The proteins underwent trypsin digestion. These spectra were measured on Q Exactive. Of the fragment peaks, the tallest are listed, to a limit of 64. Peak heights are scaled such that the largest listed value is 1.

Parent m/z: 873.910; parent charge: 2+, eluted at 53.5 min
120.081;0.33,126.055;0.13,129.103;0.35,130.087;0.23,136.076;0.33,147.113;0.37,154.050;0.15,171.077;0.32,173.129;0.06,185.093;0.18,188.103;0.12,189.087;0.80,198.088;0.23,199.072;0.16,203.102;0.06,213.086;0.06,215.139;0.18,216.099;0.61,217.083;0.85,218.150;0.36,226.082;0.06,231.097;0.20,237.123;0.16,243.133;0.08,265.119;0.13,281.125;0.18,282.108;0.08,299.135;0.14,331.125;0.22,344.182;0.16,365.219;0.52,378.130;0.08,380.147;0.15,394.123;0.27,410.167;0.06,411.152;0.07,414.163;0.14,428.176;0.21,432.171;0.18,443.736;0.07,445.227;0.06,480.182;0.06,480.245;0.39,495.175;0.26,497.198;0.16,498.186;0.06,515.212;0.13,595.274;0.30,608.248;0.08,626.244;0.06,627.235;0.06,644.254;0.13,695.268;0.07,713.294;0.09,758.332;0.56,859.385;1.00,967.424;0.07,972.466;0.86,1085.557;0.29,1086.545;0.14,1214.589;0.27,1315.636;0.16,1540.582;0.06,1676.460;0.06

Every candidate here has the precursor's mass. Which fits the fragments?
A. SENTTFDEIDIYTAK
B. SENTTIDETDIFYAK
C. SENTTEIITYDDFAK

Choice C (SENTTEIITYDDFAK). The b and y ion matches total 7 for A, 7 for B and 14 for C.

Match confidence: 99%
Interpreted peaks: 120.081 F immonium | 129.103 y1-H2O | 130.087 y1-NH3 | 136.076 Y immonium | 147.113 y1 | 185.093 internal TT-H2O | 188.103 internal NT-CO | 189.087 a2 | 198.088 internal NT-H2O | 199.072 b2-H2O | 203.102 internal TT | 213.086 internal TE-H2O | 215.139 internal IT | 216.099 internal NT | 217.083 b2 | 218.150 y2 | 231.097 internal TE | 237.123 internal TY-CO | 243.133 internal EI | 265.119 internal TY | 331.125 b3 | 344.182 internal TEI | 365.219 y3 | 378.130 internal DDF | 380.147 internal TYD | 394.123 internal YDD | 414.163 b4-H2O | 432.171 b4 | 445.227 internal TTEI | 480.245 y4 | 495.175 internal TYDD | 515.212 b5-H2O | 595.274 y5 | 644.254 b6-H2O | 758.332 y6 | 859.385 y7 | 972.466 y8 | 1085.557 y9 | 1214.589 y10 | 1315.636 y11